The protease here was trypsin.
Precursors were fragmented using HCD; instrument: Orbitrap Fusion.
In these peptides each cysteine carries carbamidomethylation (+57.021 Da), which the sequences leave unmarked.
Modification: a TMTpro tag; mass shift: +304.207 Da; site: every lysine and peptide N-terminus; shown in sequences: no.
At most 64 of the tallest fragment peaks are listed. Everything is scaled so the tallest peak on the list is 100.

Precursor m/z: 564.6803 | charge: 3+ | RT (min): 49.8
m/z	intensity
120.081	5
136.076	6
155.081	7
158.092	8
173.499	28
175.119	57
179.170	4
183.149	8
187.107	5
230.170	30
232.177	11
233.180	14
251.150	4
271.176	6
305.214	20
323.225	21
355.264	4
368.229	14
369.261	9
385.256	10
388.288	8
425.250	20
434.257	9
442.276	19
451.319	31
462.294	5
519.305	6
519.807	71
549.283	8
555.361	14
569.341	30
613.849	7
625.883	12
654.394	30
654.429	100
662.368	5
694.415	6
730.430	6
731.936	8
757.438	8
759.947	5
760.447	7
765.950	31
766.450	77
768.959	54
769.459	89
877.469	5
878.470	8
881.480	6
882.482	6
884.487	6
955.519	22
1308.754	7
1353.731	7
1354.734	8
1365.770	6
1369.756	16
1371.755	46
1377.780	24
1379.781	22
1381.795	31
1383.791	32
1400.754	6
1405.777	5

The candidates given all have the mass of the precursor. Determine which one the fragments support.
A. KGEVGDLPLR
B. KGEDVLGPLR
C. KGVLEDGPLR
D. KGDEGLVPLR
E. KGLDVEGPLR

B, sequence KGEDVLGPLR.

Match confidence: 0.99
Fragment assignments:
  155.081 internal-GP
  158.092 y1-NH3
  175.119 y1
  271.176 y2-NH3
  305.214 whole tag
  368.229 y3-NH3
  369.261 b1++
  385.256 y3
  425.250 y4-NH3
  442.276 y4
  462.294 b3++
  519.807 b4++
  555.361 y5
  569.341 b5++
  625.883 b6++
  654.394 b7++
  654.429 y6
  769.459 y7
  881.480 y8-NH3
  882.482 y8-NH3 13C
  955.519 y9